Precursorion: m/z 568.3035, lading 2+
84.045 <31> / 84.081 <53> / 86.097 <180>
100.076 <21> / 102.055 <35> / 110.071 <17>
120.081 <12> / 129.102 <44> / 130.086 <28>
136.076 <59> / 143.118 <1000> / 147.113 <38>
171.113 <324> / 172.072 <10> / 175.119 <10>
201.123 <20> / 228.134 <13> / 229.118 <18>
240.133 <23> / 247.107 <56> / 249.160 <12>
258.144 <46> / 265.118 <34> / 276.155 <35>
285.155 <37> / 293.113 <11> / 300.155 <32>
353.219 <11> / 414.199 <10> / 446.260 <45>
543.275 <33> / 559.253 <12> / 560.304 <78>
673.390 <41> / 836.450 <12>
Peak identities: 84.045 imm(E-H2O), 84.081 imm(K-NH3), 86.097 imm(L/I), 102.055 imm(E), 129.102 y1-H2O, 130.086 y1-NH3, 136.076 imm(Y), 143.118 a2, 147.113 y1, 171.113 b2, 172.072 NG internal, 201.123 VE-CO internal, 228.134 IN internal, 229.118 VE internal, 258.144 y2-H2O, 265.118 EY-CO internal, 276.155 y2, 285.155 ING internal, 293.113 EY internal, 300.155 b3, 414.199 NGLE internal, 446.260 y4, 543.275 y5-NH3, 560.304 y5, 673.390 y6, 836.450 y7
Likeliest peptide: AVEYINGLEK
Assignment confidence: almost certain, 99%
Formula: C51H82N12O17; Precursor error: +0.3 ppm; Share of listed intensity explained: 93%; Bonds covered: 7 of 9; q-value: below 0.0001; Protein's organism: Priestia megaterium; Precursor neutral mass: 1134.592 Da; Order not fixed by the main ion series: A1-V2, G7-L8

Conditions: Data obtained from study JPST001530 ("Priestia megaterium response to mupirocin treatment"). The sample was obtained from Priestia megaterium NBRC 15308 = ATCC 14581. Sample conditions: strain: NBRC 15308 (ATCC 14581). The digesting enzyme was trypsin. The mass spectrometer was Q Exactive.